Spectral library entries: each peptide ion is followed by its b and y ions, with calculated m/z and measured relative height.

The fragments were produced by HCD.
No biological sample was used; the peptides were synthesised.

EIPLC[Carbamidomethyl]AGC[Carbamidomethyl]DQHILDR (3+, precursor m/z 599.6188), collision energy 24
[175.119,9%] y1
[243.134,14%] b2
[290.146,2%] y2
[327.190,2%] y5++
[391.219,5%] y6++
[403.230,3%] y3
[516.314,2%] y4
[557.259,11%] y9++
[592.777,18%] y10++
[653.373,2%] y5
[672.793,45%] y11++
[729.335,13%] y12++
[777.861,100%] y13++
[1184.548,2%] y10

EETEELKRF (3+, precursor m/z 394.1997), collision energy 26
[166.086,1%] y1
[225.645,1%] y3++
[259.092,2%] b2
[282.187,11%] y4++
[322.187,4%] y2
[346.708,10%] y5++
[360.140,3%] b3
[411.229,26%] y6++
[450.282,7%] y3
[461.753,100%] y7++
[508.256,7%] b8++
[526.275,8%] y8++
[563.366,6%] y4
[692.409,11%] y5
[821.452,2%] y6

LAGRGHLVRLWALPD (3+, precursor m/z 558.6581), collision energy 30
[134.045,3%] y1
[185.128,9%] b2
[231.098,76%] y2
[242.150,1%] b3
[344.182,2%] y3
[630.378,4%] b11++
[665.896,37%] b12++
[722.438,100%] b13++